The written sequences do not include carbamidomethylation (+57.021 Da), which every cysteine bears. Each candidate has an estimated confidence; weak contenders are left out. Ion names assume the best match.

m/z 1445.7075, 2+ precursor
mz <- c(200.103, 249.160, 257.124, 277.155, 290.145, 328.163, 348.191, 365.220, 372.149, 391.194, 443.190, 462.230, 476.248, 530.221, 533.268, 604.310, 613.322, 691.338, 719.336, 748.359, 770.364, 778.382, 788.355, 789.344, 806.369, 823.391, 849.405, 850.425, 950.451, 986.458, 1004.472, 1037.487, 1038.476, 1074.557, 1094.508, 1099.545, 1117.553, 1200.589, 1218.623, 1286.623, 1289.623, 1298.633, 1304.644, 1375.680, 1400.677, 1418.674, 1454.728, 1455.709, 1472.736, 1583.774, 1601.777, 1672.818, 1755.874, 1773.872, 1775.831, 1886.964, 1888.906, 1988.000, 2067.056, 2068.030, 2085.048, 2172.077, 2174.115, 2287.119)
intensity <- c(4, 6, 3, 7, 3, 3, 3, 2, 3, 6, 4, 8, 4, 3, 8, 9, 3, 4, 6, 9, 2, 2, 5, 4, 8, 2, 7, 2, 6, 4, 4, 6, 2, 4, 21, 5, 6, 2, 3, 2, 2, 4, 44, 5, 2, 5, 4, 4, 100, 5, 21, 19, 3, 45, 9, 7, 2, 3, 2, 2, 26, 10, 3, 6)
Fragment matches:
- y2 +DR, 290.145
- y3 +T, 391.194
- y4 +A, 462.230
- y5 +A, 533.268
- y7 +SA, 691.338
- y8 +G, 748.359
- y9 +T, 849.405
- y10 +T, 950.451
- y11 +S, 1037.487
- y12 +G, 1094.508
- y14 +PI, 1304.644
- y15 +A, 1375.680
- y16 +P, 1472.736
- y17 +E, 1601.777
- y18 +A, 1672.818
- y19 +T, 1773.872
- y21 +TI, 1988.000
- y22 +P, 2085.048
- y23 +S, 2172.077
- b2 +YL, 277.155
- b3 +A, 348.191
- b4 +Q, 476.248
- b5 +Q, 604.310
- b6 +D, 719.336
- b7 +S, 806.369
- b9 +PT, 1004.472
- b10 +I, 1117.553
- b13 +TAE, 1418.674
- b23, 2287.119
- y14-H2O, 1286.623
- y16-H2O, 1454.728
- y16-NH3, 1455.709
- y17-H2O, 1583.774
- y22-NH3, 2068.030
- y27-H2O^2+, 1298.633
- b7-H2O, 788.355
- b7-NH3, 789.344
- b9-H2O, 986.458
- b10-H2O, 1099.545
- b11-H2O, 1200.589
- b13-H2O, 1400.677
- a2, 249.160
- internal-AQ, 200.103
- internal-QQ, 257.124
- internal-AQQ, 328.163
- internal-QQD, 372.149
- internal-AQQD, 443.190
- internal-PTITAE, 613.322
Putative peptide: YLAQQDSPTITAEPAPIGSTTGSAAATDR
ID confidence: 0.99
Elemental formula: C122H196N34O47
Error: +0.4 ppm
Share of listed intensity explained: 90%
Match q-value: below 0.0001
From protein: Uncharacterized protein (FRAAL6767, Q0RAZ8)
Position in protein: 190-218
Order not fixed by the main ion series: Y1-L2, P16-I17, D28-R29

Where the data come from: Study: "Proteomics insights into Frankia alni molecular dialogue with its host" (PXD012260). Organism(s): Frankia alni ACN14a. Sample details: strain: ACN14a. Enzyme used for proteolysis: trypsin. Data were collected on Q Exactive.